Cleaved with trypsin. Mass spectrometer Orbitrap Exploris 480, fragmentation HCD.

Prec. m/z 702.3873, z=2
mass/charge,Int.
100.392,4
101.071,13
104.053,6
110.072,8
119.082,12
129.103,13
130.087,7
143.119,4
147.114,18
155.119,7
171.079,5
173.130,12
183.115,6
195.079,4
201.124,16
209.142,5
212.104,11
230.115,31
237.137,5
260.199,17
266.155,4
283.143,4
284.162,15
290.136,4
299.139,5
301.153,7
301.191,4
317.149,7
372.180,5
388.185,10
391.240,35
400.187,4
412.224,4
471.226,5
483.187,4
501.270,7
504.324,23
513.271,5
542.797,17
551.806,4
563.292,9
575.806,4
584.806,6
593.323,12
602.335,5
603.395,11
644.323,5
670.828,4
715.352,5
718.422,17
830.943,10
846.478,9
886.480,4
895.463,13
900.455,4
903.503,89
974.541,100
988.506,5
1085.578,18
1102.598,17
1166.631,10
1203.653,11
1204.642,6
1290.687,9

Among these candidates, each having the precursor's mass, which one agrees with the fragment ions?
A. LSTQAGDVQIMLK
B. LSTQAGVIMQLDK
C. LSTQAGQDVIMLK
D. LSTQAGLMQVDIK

Option C: LSTQAGQDVIMLK. b and y ions matched: 15 for A, 11 for B, 17 for C and 12 for D.

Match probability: 0.99
What each peak is:
mz,ion
101.071,imm Q
104.053,imm M
129.103,y1-18
130.087,y1-17
147.114,y1
173.130,a2
183.115,b2-18
201.124,b2
212.104,int. TQ-18
230.115,int. TQ
260.199,y2
283.143,int. TQA-18
284.162,b3-18
299.139,int. STQ-18
301.153,int. TQA
317.149,int. STQ
388.185,int. STQA
391.240,y3
400.187,int. GQDV
412.224,b4-18
501.270,b5
504.324,y4
542.797,y10-18(2+)
551.806,y10(2+)
593.323,y11-18(2+)
602.335,y11(2+)
603.395,y5
718.422,y6
846.478,y7
886.480,y8-17
900.455,b9
903.503,y8
974.541,y9
1085.578,y10-17
1102.598,y10
1203.653,y11
1290.687,y12